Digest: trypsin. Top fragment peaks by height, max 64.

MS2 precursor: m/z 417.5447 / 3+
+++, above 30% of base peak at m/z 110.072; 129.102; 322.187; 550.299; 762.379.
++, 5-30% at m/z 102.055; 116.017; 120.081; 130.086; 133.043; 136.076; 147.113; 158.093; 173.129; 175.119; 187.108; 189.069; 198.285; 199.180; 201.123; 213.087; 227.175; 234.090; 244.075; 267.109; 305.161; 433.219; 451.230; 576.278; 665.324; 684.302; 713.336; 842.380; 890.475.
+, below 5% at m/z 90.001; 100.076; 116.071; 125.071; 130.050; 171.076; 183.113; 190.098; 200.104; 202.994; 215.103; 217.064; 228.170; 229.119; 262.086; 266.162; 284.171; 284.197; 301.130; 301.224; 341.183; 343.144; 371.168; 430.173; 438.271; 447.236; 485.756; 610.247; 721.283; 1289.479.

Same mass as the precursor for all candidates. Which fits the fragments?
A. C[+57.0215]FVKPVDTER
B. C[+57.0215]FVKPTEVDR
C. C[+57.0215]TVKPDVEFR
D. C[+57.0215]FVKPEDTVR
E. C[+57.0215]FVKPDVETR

C
b and y ions that find a matching peak: 1 for A, 1 for B, 8 for C, 1 for D and 1 for E.

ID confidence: 0.99
Peaks accounted for:
102.055 E immonium
120.081 F immonium
133.043 a1
158.093 y1-NH3
173.129 internal TV-CO
175.119 y1
183.113 internal TV-H2O
187.108 internal DV-CO
201.123 internal TV
213.087 internal PD
215.103 internal DV
228.170 internal VK
229.119 internal VE
234.090 a2
244.075 b2-H2O
262.086 b2
305.161 y2-NH3
322.187 y2
341.183 internal KPD
343.144 b3-H2O
433.219 y3-H2O
451.230 y3
550.299 y4
665.324 y5
684.302 b6-NH3
762.379 y6
890.475 y7
Further peaks fit a co-eluting peptide: LIGQAEDVEHEYHK/4 at m/z 417.71, with y1 147.113, b2 227.175, y2 284.171, b3 284.197, y3 447.236, y4 576.278, y5 713.336, y6 842.380